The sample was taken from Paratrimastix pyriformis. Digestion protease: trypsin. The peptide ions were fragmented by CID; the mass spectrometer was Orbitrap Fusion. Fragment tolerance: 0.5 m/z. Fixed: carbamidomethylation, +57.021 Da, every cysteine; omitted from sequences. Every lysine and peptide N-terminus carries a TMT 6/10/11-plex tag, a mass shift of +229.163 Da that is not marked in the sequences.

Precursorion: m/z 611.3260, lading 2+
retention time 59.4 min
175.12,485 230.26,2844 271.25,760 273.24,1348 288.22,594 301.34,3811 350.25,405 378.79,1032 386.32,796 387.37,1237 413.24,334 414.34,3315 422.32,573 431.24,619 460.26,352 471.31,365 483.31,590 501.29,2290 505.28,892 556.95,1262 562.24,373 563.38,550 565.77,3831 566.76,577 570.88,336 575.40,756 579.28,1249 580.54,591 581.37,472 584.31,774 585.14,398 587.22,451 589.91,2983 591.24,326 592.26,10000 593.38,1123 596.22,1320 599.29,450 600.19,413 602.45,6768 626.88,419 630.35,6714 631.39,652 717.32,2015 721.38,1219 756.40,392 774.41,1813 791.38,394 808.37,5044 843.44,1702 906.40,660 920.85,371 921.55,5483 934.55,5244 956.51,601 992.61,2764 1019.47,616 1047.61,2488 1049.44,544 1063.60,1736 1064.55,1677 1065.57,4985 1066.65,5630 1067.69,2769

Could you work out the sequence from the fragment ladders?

Precursor m/z = 611.3260, charge = 2+, neutral mass = 1220.637 Da.

y series, C-terminal end first, starting from the mass of water plus a proton (19.018):
y1 175.12: +156.10 = R
y2 288.22: +113.10 = L/I
y4 505.28: +217.06 = a gap that fits C(+57.02) + G (order open)
y5 592.26: +86.98 = S
y6 721.38: +129.12 = E
y7 808.37: +86.99 = S
y8 921.55: +113.18 = L/I
From the end of the y ladder to the whole peptide (MH+): 300.09 = A with the terminal +229.16

For the b series, read from the N-terminus and start from a proton (1.007):
b1 301.34: +300.33 = A with the terminal +229.16
b2 414.34: +113.00 = L/I
b3 501.29: +86.95 = S
b4 630.35: +129.06 = E
b5 717.32: +86.97 = S
b6 774.41: +57.09 = G
b7 934.55: +160.14 = C(+57.02)
b8 1047.61: +113.06 = L/I
Last b ion to MH+ minus water: 156.02 = R

We match the spectrum to ALSESGCLR, calculated mass 1220.639 Da. Note that the steps do not separate L from I.

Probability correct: 99%
Peak assignments:
y1 175.12
y2-NH3 271.25
a1 273.24
y2 288.22
b1 301.34
a2 386.32
b2 414.34
y3-NH3 431.24
b3-H2O 483.31
b3 501.29
y4 505.28
y5 592.26
y5 isotope 593.38
prec-H2O^2+ 602.45
b4 630.35
b4 isotope 631.39
b5 717.32
y6 721.38
b6-H2O 756.40
b6 774.41
y7-NH3 791.38
y7 808.37
y8 921.55
b7 934.55
b8 1047.61